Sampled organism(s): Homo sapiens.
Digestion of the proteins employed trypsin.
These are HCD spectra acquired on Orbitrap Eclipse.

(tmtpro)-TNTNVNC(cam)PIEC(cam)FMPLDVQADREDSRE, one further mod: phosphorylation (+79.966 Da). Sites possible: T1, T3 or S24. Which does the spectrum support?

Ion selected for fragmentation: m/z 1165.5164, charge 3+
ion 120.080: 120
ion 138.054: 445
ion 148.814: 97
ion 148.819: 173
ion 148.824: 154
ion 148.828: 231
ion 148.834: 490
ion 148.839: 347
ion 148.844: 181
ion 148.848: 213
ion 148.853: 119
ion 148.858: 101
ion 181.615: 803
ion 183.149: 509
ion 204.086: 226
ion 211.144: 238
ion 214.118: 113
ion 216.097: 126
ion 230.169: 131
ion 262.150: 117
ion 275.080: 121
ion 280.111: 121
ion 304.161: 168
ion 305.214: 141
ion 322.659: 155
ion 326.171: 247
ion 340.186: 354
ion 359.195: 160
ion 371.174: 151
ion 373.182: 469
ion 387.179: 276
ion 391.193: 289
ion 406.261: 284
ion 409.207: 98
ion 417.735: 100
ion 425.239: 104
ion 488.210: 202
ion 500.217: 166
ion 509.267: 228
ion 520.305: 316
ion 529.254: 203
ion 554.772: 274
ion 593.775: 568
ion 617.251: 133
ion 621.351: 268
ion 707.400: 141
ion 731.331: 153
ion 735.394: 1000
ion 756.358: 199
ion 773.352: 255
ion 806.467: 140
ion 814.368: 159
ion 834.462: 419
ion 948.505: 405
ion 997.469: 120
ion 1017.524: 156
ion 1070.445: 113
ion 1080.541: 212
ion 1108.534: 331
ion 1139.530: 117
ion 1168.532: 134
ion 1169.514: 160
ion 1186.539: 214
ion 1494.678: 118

The modification lies on S24, hence (tmtpro)-TNTNVNC(cam)PIEC(cam)FMPLDVQADREDS(ph)RE. S24 fits b4 at 735.394, b5 at 834.462 and b6 at 948.505; the alternative, T3, fails to. The evidence from b4 at 735.394, b5 at 834.462 and b6 at 948.505 fits S24 and not T1.

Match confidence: very high
Fragment annotation: 120.080 (imm F) | 304.161 (y2) | 305.214 (whole tag) | 326.171 (int(PLD)) | 340.186 (int(PIE)) | 371.174 (int(C(cam)PI)) | 373.182 (y3-H3PO4) | 387.179 (y6-H3PO4(2+)) | 406.261 (b1) | 425.239 (int(PLDV)) | 488.210 (y4-H3PO4) | 500.217 (int(C(cam)PIE)) | 520.305 (b2) | 593.775 (y10-H3PO4(2+)) | 617.251 (y5-H3PO4) | 621.351 (b3) | 707.400 (a4) | 735.394 (b4) | 756.358 (y13-H3PO4(2+)) | 773.352 (y6-H3PO4) | 806.467 (a5) | 834.462 (b5) | 948.505 (b6) | 1080.541 (a7) | 1108.534 (b7) | 1186.539 (y10-H3PO4)